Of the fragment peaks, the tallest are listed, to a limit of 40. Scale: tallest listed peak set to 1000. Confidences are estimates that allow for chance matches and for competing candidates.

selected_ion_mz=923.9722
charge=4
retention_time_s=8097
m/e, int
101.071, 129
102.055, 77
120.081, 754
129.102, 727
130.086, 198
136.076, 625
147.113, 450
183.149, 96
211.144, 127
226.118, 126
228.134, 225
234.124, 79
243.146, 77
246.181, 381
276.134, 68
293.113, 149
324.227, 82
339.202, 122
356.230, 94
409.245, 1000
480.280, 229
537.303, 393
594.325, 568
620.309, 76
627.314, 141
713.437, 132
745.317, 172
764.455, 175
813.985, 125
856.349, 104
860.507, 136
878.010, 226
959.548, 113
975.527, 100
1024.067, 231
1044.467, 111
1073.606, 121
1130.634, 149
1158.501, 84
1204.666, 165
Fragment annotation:
* 101.071 = Imm-Q
* 102.055 = Imm-E
* 120.081 = Imm-F
* 129.102 = y1-18
* 130.086 = y1-17
* 136.076 = Imm-Y
* 147.113 = y1
* 183.149 = internal-PL-28
* 211.144 = internal-PL
* 228.134 = b2
* 243.146 = internal-NK
* 246.181 = y2
* 276.134 = internal-FQ
* 293.113 = internal-YE
* 324.227 = internal-PLI
* 339.202 = b3-17
* 356.230 = b3
* 409.245 = y3
* 480.280 = y4
* 537.303 = y5
* 594.325 = y6
* 620.309 = internal-PFLFD
* 713.437 = b6
* 745.317 = y7
* 764.455 = b13(2+)
* 813.985 = b14(2+)
* 856.349 = y8-18
* 860.507 = b7
* 878.010 = b15(2+)
* 959.548 = b16(2+)
* 975.527 = b8
* 1024.067 = b17(2+)
* 1044.467 = y10
* 1073.606 = b18(2+)
* 1130.634 = b19(2+)
* 1158.501 = y11
* 1204.666 = b10
Peptide candidates:
* LNKPFLFDTKPLIVQYEVNFQNGIEC[+47.9847]GGAYVK - 90%
Modified residues: trioxidation on C26; Precursor error: +0.0 ppm; Explained intensity: 96%; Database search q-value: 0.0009; Protein match: Calnexin (Canx, P35564); Residues: 136-167; Stretches of unproven order: L1-N2, P4-L6, T9-K10, P11-I13, F20-Q21, G23-E25

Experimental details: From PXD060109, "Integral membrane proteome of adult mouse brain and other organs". This sample is of Mus musculus origin. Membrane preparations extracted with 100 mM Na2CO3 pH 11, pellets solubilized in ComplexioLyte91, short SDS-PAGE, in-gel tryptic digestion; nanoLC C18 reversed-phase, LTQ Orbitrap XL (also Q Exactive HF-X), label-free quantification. The sample: genotype: wild type; material: kidney; extract: integral membrane fraction (carbonate-extracted); time: adult. enzyme=trypsin.